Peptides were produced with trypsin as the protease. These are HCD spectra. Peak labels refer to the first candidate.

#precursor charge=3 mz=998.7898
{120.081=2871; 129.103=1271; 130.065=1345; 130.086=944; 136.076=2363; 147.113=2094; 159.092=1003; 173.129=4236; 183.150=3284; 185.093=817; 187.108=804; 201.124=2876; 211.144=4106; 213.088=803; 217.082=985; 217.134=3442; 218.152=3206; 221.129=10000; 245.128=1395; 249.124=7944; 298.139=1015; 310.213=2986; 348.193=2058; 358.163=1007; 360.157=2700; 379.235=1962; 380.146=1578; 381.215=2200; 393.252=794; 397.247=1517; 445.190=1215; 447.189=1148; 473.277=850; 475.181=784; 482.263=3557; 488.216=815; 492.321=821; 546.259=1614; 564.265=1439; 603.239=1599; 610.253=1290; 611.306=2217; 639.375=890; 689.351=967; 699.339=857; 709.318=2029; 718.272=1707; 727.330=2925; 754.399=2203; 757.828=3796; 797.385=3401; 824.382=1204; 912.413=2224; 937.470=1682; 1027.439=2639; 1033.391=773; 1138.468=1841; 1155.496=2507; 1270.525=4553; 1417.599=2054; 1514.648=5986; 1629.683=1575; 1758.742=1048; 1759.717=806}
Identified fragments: y1 +K 147.113 | y2 +A 218.152 | y3 +Y 381.215 | y4 +T 482.263 | y5 +E 611.306 | y6 +W 797.385 | y7 +D 912.413 | y8 +D 1027.439 | y9 +Q 1155.496 | y10 +D 1270.525 | y11 +F 1417.599 | y12 +P 1514.648 | y12++ 757.828 | y13 +D 1629.683 | b2 +TF 249.124 | b3 +V 348.193 | b5 +SE 564.265 | b6 +Y 727.330 | b7 +P 824.382 | b8 +I 937.470 | y1-H2O 129.103 | y1-NH3 130.086 | y2-NH3 201.124 | y9-NH3 1138.468 | b5-H2O 546.259 | b6-H2O 709.318 | a2 221.129 | a6 699.339 | int PI-CO 183.150 | int DP-CO 185.093 | int VS 187.108 | int PI 211.144 | int DP 213.088 | int SE 217.082 | int PF-CO 217.134 | int PF 245.128 | int PIV 310.213 | int IED 358.163 | int DPF 360.157 | int SEY 380.146 | int PIVS 397.247 | int YPIV 473.277 | int DPFD 475.181 | int PFDQ 488.216 | int PFDQD 603.239 | int PIVSIE 639.375 | int PFDQDD 718.272 | immonium F 120.081 | immonium Y 136.076 | immonium W 159.092
Peptide: TFVSEYPIVSIEDPFDQDDWETYAK (confident)
Modifications: none
Mass error: -0.6 ppm
Explained intensity: 86%
Cleavages seen: 19 of 24
Order taken from the database: T1-F2, S4-E5, V9-E12